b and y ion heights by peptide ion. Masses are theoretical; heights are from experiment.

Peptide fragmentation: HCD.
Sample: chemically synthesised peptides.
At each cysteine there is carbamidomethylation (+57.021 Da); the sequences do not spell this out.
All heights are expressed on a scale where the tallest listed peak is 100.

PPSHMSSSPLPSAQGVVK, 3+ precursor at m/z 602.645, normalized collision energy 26
147.1128 | 2 [y1]
246.1812 | 1 [y2]
319.1418 | 1 [b6(2+)]
362.6578 | 4 [b7(2+)]
393.2294 | 72 [y8(2+)]
402.2711 | 1 [y4]
406.1738 | 10 [b8(2+)]
419.2037 | 2 [b4]
454.7002 | 23 [b9(2+)]
511.2422 | 11 [b10(2+)]
530.3297 | 2 [y5]
550.2442 | 2 [b5]
559.7686 | 2 [b11(2+)]
601.3668 | 5 [y6]
637.2762 | 2 [b6]
688.3988 | 11 [y7]
724.3083 | 2 [b7]
785.4516 | 100 [y8]
811.3403 | 26 [b8]
898.5356 | 3 [y9]
995.5884 | 3 [y10]
1021.4772 | 31 [b10]

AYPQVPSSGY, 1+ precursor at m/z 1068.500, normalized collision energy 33
182.0812 | 7 [y1]
235.1077 | 4 [b2]
239.1026 | 6 [y2]
326.1347 | 12 [y3]
332.1605 | 4 [b3]
413.1667 | 8 [y4]
460.2191 | 13 [b4]
510.2195 | 100 [y5]
559.2875 | 9 [b5]
609.2878 | 18 [y6]
834.3992 | 10 [y8]

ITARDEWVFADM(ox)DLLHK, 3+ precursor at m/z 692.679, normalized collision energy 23
147.1128 | 33 [y1]
479.7368 | 17 [y8(2+)]
486.2509 | 17 [b8(2+)]
553.2710 | 50 [y9(2+)]
686.3468 | 100 [b6]
872.4261 | 33 [b7]
887.4291 | 33 [y7]
958.4662 | 33 [y8]
971.4945 | 50 [b8]
1105.5347 | 33 [y9]

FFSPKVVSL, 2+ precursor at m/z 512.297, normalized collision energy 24
132.1019 | 14 [y1]
219.1339 | 30 [y2]
295.1441 | 50 [b2]
318.2024 | 2 [y3]
321.7129 | 2 [y6(2+)]
365.2289 | 4 [y7(2+)]
382.1761 | 15 [b3]
438.7631 | 2 [y8(2+)]
446.7500 | 3 [b8(2+)]
545.3657 | 4 [y5]
642.4185 | 35 [y6]
706.3923 | 5 [b6]
729.4505 | 100 [y7]
805.4607 | 25 [b7]
876.5189 | 11 [y8]
892.4927 | 15 [b8]

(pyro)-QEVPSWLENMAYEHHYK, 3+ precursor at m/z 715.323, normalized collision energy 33
147.1128 | 37 [y1]
241.0819 | 46 [b2]
310.1761 | 64 [y2]
340.1503 | 89 [b3]
357.1719 | 25 [y5(2+)]
437.2031 | 7 [b4]
438.7036 | 21 [y6(2+)]
447.2350 | 85 [y3]
474.2221 | 13 [y7(2+)]
524.2351 | 5 [b5]
539.7424 | 14 [y8(2+)]
584.2939 | 71 [y4]
596.7639 | 22 [y9(2+)]
661.2852 | 40 [y10(2+)]
710.3144 | 18 [b6]
713.3365 | 51 [y5]
717.8271 | 75 [y11(2+)]
810.8668 | 57 [y12(2+)]
854.3828 | 68 [y13(2+)]
876.3999 | 100 [y6]
902.9092 | 65 [y14(2+)]
947.4370 | 86 [y7]
1078.4774 | 34 [y8]
1192.5204 | 46 [y9]
1321.5630 | 49 [y10]
1434.6471 | 19 [y11]

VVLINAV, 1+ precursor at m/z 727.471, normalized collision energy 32
189.1234 | 4 [y2]
199.1441 | 76 [b2]
303.1663 | 11 [y3]
312.2282 | 100 [b3]
416.2504 | 5 [y4]
425.3122 | 8 [b4]
529.3344 | 3 [y5]
539.3552 | 4 [b5]
610.3923 | 7 [b6]

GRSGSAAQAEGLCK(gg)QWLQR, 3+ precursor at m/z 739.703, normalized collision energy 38
175.1190 | 58 [y1]
214.1299 | 7 [b2]
258.6299 | 4 [b6(2+)]
294.1484 | 22 [b7(2+)]
301.1619 | 3 [b3]
303.1775 | 54 [y2]
358.1833 | 21 [b4]
393.6963 | 12 [b9(2+)]
416.2616 | 56 [y3]
445.2154 | 10 [b5]
486.7283 | 3 [b11(2+)]
516.2525 | 70 [b6]
566.7877 | 4 [y7(2+)]
587.2896 | 100 [b7]
602.3409 | 84 [y4]
623.3297 | 2 [y8(2+)]
715.3482 | 83 [b8]
716.3617 | 26 [y10(2+)]
730.3995 | 84 [y5]
744.3546 | 2 [b14(2+)]
786.3853 | 33 [b9]
901.4236 | 2 [b16(2+)]
915.4279 | 32 [b10]
972.4493 | 59 [b11]
1085.5334 | 15 [b12]
1132.5680 | 62 [y7]
1302.6736 | 39 [y9]
1431.7162 | 14 [y10]
1502.7533 | 8 [y11]

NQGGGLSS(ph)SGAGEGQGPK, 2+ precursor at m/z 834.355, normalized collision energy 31
147.1128 | 2 [y1]
243.1088 | 100 [b2]
244.1656 | 16 [y2]
300.1302 | 29 [b3]
301.1870 | 45 [y3]
357.1517 | 14 [b4]
414.1732 | 21 [b5]
429.2456 | 7 [y4]
486.2671 | 62 [y5]
527.2573 | 20 [b6]
614.2892 | 3 [b7]
615.3097 | 13 [y6]
656.2825 | 3 [y14(2+)]
672.3311 | 71 [y7]
713.3040 | 6 [y16(2+)]
743.3682 | 30 [y8]
777.3332 | 3 [y17(2+)]
800.3897 | 57 [y9]
887.4218 | 51 [y10]
1054.4200 | 31 [y11]
1141.4521 | 27 [y12]
1254.5361 | 8 [y13]
1311.5576 | 12 [y14]
1368.5791 | 14 [y15]
1425.6006 | 27 [y16]

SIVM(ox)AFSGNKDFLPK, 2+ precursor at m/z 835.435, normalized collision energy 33
147.1128 | 19 [y1]
201.1234 | 33 [b2]
244.1656 | 100 [y2]
300.1918 | 22 [b3]
357.2496 | 6 [y3]
447.2272 | 7 [b4]
504.3181 | 9 [y4]
518.2643 | 6 [b5]
612.3246 | 6 [y11(2+)]
619.3450 | 5 [y5]
685.8423 | 11 [y12(2+)]
735.3765 | 12 [y13(2+)]
762.3818 | 19 [b14(2+)]
918.5043 | 9 [y8]
1005.5364 | 30 [y9]
1152.6047 | 19 [y10]
1223.6418 | 28 [y11]
1313.6195 | 6 [b12]
1426.7035 | 9 [b13]

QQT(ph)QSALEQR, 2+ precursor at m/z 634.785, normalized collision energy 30
175.1190 | 21 [y1]
257.1244 | 21 [b2]
303.1775 | 47 [y2]
432.2201 | 55 [y3]
438.1384 | 17 [b3]
545.3042 | 45 [y4]
616.3413 | 51 [y5]
703.3734 | 100 [y6]
831.4319 | 36 [y7]
1012.4459 | 9 [y8]